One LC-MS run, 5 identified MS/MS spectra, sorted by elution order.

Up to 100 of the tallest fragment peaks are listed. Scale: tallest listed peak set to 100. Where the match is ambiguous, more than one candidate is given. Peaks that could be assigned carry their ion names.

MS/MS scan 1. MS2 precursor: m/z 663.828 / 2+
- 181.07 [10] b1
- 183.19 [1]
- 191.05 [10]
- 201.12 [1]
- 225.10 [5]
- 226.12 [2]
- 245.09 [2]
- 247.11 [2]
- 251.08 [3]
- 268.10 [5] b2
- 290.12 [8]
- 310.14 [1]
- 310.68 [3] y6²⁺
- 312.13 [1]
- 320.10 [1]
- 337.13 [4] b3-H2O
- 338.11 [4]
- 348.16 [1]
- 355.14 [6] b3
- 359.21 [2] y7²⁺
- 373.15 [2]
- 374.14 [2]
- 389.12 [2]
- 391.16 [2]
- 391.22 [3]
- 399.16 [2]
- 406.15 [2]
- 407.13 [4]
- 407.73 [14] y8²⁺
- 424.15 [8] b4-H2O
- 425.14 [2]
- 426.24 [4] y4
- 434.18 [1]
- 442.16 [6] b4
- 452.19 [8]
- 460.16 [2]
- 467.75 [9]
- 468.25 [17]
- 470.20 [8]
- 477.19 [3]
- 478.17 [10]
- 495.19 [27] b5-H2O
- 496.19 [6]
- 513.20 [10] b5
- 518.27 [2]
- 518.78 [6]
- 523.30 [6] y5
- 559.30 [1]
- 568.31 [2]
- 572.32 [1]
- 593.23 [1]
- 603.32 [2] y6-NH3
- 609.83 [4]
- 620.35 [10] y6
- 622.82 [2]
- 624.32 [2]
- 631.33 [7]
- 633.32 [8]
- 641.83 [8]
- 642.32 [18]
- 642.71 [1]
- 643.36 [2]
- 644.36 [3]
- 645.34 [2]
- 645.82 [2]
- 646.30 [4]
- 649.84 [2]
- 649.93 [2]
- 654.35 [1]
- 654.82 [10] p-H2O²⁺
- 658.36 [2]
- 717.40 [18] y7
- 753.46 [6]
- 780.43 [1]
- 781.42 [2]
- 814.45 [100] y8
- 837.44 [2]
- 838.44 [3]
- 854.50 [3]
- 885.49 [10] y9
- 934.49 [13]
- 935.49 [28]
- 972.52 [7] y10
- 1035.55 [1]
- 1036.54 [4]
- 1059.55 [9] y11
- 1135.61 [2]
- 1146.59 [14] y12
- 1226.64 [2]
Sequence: [Carbamyl]-HSSSAPPPPPPGR - confident, 99%
Monoisotopic mass: 1325.6476 Da; Backbone bonds with an ion: 9 of 12; Protein: WAS/WASL-interacting protein family member 2 (WIPF2, Q8TF74); Position in protein: 172-184; Taxon: Homo sapiens; Residues whose order the peaks leave open: P10-R13

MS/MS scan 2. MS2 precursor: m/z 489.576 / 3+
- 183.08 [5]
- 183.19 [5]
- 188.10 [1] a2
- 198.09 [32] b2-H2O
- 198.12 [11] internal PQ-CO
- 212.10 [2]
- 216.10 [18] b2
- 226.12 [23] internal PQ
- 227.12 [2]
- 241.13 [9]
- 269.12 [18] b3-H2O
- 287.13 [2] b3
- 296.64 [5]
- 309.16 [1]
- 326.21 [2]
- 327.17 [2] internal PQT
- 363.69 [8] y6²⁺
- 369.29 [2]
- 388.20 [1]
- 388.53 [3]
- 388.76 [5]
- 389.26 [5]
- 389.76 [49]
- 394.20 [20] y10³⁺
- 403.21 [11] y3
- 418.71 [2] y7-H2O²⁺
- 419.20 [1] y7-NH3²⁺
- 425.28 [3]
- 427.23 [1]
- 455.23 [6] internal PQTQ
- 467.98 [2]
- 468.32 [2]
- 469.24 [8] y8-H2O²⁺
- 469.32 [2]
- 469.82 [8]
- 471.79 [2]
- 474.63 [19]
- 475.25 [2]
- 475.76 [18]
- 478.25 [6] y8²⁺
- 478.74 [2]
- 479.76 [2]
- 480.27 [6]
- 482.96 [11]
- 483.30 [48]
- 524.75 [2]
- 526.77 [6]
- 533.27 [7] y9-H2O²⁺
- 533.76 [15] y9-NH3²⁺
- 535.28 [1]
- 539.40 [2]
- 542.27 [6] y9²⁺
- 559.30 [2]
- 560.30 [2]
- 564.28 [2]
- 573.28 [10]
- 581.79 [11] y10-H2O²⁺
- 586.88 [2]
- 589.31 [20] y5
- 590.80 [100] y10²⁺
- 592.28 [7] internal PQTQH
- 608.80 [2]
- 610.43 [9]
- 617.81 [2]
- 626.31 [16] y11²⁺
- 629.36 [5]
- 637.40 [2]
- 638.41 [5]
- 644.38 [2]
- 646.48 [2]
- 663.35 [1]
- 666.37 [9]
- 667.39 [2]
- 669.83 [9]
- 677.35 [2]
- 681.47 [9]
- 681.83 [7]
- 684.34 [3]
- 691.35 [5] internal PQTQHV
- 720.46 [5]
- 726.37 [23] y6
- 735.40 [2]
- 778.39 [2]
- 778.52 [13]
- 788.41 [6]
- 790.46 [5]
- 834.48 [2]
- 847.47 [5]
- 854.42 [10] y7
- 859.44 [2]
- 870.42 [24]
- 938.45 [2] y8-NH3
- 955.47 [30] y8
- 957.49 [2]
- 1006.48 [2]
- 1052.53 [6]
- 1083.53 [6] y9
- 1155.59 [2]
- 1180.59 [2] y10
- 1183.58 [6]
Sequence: [Carbamyl]-ATAPQTQHVSPMR - confident, 99%
Monoisotopic mass: 1465.7096 Da; Backbone bonds with an ion: 8 of 12; Protein: Elongation factor 1-delta (EEF1D, P29692); Position in protein: 124-136; Taxon: Homo sapiens; Residues whose order the peaks leave open: A1-T2, V9-S10, P11-R13

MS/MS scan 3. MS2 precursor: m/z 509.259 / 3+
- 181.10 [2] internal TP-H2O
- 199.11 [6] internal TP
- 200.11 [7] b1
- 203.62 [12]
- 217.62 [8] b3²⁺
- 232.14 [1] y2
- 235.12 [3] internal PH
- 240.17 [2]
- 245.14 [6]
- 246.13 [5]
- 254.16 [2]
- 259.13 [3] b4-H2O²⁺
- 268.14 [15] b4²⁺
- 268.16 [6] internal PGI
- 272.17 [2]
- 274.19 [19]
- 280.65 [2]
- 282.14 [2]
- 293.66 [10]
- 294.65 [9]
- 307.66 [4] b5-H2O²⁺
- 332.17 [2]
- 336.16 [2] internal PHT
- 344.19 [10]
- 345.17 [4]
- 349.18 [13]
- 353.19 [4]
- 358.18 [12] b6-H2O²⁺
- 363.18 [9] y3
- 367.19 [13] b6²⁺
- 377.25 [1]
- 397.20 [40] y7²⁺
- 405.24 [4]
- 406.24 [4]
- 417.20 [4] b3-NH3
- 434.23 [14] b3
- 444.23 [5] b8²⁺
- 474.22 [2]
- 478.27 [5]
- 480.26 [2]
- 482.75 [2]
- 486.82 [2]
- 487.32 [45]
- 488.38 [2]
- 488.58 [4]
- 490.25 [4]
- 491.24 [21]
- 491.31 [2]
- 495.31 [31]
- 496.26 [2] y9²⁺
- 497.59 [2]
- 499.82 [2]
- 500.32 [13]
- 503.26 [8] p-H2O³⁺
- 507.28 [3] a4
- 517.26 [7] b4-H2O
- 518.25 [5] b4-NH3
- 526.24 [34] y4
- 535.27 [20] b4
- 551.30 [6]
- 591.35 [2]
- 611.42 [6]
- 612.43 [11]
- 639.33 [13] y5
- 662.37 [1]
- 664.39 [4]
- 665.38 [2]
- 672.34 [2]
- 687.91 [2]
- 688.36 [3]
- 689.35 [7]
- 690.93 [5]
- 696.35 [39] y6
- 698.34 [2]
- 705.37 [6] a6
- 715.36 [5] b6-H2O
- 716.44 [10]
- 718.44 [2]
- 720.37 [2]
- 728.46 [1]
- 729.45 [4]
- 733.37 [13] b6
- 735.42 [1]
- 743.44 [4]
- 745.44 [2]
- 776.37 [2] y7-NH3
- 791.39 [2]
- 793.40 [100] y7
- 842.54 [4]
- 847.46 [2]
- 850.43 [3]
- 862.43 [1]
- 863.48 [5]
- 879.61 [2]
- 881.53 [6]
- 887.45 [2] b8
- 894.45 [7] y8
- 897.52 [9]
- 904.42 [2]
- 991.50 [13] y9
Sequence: [Carbamyl]-RPHTPTPGIYMGR - confident, 99%
Monoisotopic mass: 1524.7620 Da; Backbone bonds with an ion: 10 of 12; Protein: Transformer-2 protein homolog beta (TRA2B, P62995); Position in protein: 198-210; Taxon: Homo sapiens; Residues whose order the peaks leave open: P2-H3, G12-R13

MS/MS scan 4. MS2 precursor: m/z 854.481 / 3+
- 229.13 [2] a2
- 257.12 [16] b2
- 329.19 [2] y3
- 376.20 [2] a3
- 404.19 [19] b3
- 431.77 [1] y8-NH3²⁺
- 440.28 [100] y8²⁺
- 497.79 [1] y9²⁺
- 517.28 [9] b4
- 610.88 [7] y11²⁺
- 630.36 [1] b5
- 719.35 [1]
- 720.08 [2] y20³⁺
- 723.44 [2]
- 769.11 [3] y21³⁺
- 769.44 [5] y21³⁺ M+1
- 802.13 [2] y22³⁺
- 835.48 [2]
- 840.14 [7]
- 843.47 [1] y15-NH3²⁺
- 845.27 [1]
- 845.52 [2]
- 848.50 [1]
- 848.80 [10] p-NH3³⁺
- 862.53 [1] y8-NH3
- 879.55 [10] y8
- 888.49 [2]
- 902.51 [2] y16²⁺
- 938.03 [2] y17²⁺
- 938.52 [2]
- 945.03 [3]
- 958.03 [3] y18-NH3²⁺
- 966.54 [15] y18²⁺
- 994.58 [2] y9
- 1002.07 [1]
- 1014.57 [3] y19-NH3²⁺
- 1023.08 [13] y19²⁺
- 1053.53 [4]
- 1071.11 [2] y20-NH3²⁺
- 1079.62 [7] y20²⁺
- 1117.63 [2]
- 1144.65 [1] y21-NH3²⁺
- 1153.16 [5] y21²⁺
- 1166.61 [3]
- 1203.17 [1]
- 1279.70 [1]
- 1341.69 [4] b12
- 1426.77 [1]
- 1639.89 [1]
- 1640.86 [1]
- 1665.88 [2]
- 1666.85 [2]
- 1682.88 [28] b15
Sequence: [Carbamyl]-NVFIIGATNRPDIIDPAILRPGR - probable, 90%
Monoisotopic mass: 2560.4238 Da; Backbone bonds with an ion: 11 of 22; Protein: Transitional endoplasmic reticulum ATPase (VCP, P55072); Position in protein: 616-638; Taxon: Homo sapiens; Residues whose order the peaks leave open: T8-D12, P16-R20, P21-R23

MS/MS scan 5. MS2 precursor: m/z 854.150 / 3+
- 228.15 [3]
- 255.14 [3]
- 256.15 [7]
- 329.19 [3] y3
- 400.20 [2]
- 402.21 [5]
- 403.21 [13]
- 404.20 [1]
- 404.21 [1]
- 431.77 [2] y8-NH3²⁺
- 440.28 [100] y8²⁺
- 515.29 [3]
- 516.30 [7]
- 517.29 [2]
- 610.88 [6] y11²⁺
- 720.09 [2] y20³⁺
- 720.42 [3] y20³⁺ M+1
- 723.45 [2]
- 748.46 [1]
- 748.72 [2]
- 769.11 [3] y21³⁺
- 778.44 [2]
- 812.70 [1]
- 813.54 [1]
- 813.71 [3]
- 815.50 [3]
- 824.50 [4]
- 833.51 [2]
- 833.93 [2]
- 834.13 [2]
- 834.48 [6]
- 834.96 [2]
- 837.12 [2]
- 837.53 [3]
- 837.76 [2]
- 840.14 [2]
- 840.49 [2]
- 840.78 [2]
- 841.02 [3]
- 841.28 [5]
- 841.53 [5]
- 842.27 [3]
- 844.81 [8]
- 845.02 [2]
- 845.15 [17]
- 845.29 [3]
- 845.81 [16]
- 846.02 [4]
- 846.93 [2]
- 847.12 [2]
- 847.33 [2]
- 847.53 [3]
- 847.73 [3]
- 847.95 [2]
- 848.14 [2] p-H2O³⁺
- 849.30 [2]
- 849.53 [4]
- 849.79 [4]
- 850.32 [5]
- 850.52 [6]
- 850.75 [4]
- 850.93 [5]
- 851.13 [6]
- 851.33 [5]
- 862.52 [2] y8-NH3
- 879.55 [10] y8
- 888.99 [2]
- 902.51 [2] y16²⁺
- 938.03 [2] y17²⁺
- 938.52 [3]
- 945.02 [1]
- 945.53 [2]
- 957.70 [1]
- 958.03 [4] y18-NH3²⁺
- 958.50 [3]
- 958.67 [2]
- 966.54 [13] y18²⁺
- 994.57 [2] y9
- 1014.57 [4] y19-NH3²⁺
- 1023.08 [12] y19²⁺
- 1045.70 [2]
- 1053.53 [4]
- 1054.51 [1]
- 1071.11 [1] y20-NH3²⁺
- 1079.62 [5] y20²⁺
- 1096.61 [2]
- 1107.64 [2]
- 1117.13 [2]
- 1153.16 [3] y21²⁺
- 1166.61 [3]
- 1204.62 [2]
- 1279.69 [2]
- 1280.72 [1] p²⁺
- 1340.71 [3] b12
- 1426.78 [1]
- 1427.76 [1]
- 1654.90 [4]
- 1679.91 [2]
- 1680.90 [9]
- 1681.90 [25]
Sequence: [Acetyl]-NVFIIGATNRPDIIDPAILRPGR - probable, 90%
Monoisotopic mass: 2559.4285 Da; Backbone bonds with an ion: 10 of 22; Protein: Transitional endoplasmic reticulum ATPase (VCP, P55072); Position in protein: 616-638; Taxon: Homo sapiens; Residues whose order the peaks leave open: N1-V2, T8-D12, P16-R20, P21-R23

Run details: The origin of the sample is Homo sapiens. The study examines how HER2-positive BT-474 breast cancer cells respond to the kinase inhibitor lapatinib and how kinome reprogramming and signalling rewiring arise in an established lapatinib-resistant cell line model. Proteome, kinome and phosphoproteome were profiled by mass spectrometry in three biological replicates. Digest: trypsin. Fragmentation was done with HCD.